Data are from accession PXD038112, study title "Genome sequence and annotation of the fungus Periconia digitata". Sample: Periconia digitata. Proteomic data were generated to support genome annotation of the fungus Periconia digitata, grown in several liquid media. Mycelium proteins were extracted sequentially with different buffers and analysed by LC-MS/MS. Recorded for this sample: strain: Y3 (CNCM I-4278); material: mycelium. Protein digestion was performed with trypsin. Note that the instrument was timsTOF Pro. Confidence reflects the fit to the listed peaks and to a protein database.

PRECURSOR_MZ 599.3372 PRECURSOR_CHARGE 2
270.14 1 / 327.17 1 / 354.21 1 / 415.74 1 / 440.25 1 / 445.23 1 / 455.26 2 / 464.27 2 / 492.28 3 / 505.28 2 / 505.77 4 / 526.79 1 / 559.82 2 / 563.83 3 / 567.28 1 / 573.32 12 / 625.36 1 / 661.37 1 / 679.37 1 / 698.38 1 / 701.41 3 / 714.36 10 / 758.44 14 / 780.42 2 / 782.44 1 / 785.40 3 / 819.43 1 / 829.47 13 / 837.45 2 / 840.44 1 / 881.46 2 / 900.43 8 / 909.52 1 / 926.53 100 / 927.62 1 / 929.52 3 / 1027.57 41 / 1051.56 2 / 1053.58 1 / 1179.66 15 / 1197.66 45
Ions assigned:
440.25 → b5+
505.28 → y10-H2O++
505.77 → y10-NH3++
563.83 → y11++
573.32 → y5+
625.36 → b7+
701.41 → y6+
758.44 → y7+
819.43 → b9-H2O+
829.47 → y8+
837.45 → b9+
926.53 → y9+
1027.57 → y10+
1051.56 → b11+
Suggested sequence: AVTPAGKPDLTK (confidence 0.99)
Formula: C53H92N14O17 | Monoisotopic mass: 1196.6765 Da | Precursor mass error: -13.9 ppm | Bonds covered: 9 of 11 | Protein match: Oxysterol-binding protein (PDIGIT_LOCUS11571, A0A9W4UQD2) | Position in protein: 435-446 | Taxon: Periconia digitata | Cleavage: one end was not made by the enzyme | Residues the ladder does not order: P8-D9, L10-T11